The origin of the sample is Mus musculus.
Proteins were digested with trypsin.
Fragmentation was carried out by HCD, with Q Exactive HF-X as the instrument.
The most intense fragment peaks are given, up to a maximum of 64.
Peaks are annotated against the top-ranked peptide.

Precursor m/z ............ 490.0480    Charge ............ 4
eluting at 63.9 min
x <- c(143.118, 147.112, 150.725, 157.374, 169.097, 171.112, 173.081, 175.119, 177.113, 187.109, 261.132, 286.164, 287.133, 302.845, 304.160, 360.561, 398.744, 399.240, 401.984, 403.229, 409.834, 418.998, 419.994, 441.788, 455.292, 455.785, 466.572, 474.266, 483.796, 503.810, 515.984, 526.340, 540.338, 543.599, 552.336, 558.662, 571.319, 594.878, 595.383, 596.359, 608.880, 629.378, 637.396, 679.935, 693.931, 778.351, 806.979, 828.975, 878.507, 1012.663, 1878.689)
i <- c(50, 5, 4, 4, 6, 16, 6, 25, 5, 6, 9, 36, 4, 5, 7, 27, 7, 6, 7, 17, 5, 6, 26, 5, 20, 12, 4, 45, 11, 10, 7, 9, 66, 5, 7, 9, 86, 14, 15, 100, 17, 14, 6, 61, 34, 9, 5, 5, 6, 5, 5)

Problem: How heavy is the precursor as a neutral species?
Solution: The m/z less the proton mass (1.00728), all multiplied by 4, is 1956.163 Da.

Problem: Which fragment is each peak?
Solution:
143.12 a2
169.10 internal-PA
171.11 b2
175.12 y1
286.16 y5++
287.13 y2-NH3
304.16 y2
360.56 b9+++
403.23 y3
474.27 y4
483.80 b8++
540.34 b9++
558.66 y14+++
571.32 y5
596.36 y15+++
629.38 y16+++
637.40 b11++
693.93 b12++
828.98 y14-NH3++
878.51 y8

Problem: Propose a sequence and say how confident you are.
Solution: AVLEQLRRLPPLPAVER
Est. probability: 0.99

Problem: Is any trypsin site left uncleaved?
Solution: 2, C-terminal to R7 and R8.

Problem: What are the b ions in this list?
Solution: b2, b8, b9, b11 and b12.

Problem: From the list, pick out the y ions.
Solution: y1, y2, y3, y4, y5, y8, y14, y15 and y16.

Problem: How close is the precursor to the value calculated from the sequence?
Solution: Error in ppm: -0.2 (calculated m/z 490.0481).